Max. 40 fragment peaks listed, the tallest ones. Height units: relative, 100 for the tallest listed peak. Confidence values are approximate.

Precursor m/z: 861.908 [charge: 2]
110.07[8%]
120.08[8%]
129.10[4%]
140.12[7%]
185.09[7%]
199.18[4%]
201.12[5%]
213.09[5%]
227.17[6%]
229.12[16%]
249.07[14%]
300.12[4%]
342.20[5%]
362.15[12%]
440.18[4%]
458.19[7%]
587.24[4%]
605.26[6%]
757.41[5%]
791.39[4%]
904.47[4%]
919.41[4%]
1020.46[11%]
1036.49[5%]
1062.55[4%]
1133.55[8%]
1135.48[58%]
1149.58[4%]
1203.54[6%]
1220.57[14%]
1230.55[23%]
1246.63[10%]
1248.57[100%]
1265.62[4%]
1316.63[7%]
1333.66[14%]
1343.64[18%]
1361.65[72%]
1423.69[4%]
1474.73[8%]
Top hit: DPSGTFGKETDLLLDD (99%)
Mods: none
Backbone bonds with an ion: 10 of 15
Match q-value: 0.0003
Protein: Peroxiredoxin-5, mitochondrial (PRDX5, Q9BGI1)
Taxon: Bos taurus
Neutral mass: 1721.801 Da
Stretches of unproven order: D1-P2, G4-T5, G7-E9
Peak annotations: 249.07 = y2, 362.15 = y3, 1265.62 = y11, 1423.69 = y13, 213.09 = b2, 300.12 = b3, 458.19 = b5, 605.26 = b6, 919.41 = b9, 1020.46 = b10, 1135.48 = b11, 1248.57 = b12, 1361.65 = b13, 1474.73 = b14, 440.18 = b5-H2O, 587.24 = b6-H2O, 1230.55 = b12-H2O, 1343.64 = b13-H2O, 185.09 = a2, 1220.57 = a12, 1333.66 = a13, 199.18 = internal LL-CO, 201.12 = internal DL-CO, 227.17 = internal LL, 229.12 = internal DL, 342.20 = internal DLL, 120.08 = immonium F

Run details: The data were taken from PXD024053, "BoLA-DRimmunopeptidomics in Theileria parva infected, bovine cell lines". Sample source (organism): Bos taurus. Cell lysis, BoLA-I depletion then BoLA-DR immunoaffinity capture (ILA-21), acid elution, RP-HPLC fractionation with odd/even pooling; nanoLC-MS/MS on PepMap C18, HCD top20 on Orbitrap Fusion Lumos or Q Exactive HF-X. These peptides were analyzed without prior protease digestion.